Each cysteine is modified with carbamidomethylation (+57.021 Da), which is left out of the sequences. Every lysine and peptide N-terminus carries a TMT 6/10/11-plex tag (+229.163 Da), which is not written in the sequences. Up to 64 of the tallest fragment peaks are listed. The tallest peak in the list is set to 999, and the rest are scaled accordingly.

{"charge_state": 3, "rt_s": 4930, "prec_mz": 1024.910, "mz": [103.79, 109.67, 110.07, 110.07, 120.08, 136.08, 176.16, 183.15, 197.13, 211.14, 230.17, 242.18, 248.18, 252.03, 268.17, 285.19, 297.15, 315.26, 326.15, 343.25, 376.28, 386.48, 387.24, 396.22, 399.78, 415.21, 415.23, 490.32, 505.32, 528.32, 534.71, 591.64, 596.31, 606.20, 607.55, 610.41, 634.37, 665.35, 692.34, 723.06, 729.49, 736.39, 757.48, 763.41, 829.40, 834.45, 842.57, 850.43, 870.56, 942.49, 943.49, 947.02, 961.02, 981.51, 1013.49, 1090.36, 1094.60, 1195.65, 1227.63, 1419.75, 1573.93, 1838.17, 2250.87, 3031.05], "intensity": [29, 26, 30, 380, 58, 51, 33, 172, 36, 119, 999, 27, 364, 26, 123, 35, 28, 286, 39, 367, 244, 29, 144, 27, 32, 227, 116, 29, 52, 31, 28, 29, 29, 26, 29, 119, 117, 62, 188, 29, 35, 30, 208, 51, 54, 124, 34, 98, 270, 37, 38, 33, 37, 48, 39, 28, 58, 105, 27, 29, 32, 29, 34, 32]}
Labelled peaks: immonium H = 110.07, immonium F = 120.08, tag ion = 230.17, internal-PIG = 268.17, a1 = 315.26, internal-SHT = 326.15, b1 = 343.25, y1 = 376.28, internal-PLGQ = 396.22, internal-PIGF = 415.23, y2 = 490.32, internal-PIGFI = 528.32, b4 = 610.41, y4 = 634.37, a5 = 729.49, b5 = 757.48, y5 = 763.41, y6 = 834.45, a6 = 842.57, b6 = 870.56, y7 = 981.51, y8 = 1094.60, y9 = 1195.65, y11 = 1419.75
Suggested sequence: IPIGFIPLGQTSSLSHTLFAESGNK
Match probability: 99%
Chemical formula: C135[13C]8H228N32[15N]2O40
Calculated mass: 3071.7061 Da
Explained intensity: 62%
Backbone bonds with an ion: 13 of 24
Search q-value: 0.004
Source protein: Acylglycerol kinase, mitochondrial (Agk, Q9ESW4)
Protein positions: 147-171
Neutral mass: 3071.708 Da
Order not shown by the fragments: P2-G4, P7-L14, S15-H16, S22-G23

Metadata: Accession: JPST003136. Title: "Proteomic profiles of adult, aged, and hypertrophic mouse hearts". The sample originates from Mus musculus. The sample: strain: C57BL/6J; material: heart left ventricle. Digestion: trypsin. Fragmentation by HCD; spectra measured on Q Exactive.